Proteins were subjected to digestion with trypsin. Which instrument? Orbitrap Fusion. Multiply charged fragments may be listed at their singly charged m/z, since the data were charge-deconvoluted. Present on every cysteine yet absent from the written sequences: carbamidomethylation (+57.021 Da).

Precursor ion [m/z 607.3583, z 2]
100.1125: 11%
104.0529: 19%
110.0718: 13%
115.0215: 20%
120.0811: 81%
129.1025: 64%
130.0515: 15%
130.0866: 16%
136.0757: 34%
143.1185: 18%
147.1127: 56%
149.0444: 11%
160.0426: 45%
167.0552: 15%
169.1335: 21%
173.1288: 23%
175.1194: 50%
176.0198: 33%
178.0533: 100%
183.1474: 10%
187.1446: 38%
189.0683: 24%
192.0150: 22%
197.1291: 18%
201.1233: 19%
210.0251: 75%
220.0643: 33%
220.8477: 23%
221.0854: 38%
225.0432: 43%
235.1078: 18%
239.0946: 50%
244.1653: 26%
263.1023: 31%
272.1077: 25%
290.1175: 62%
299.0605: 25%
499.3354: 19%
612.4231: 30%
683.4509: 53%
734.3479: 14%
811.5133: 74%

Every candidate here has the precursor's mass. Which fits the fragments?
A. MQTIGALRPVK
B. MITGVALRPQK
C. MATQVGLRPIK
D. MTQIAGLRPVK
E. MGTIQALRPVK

Result: E, MGTIQALRPVK.

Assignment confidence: firm
Assigned peaks:
811.5133,y7
129.1025,y1-18
290.1175,b3
147.1127,y1
683.4509,y6
612.4231,y5
272.1077,b3-18
189.0683,b2
499.3354,y4
104.0529,M immonium
130.0866,y1-17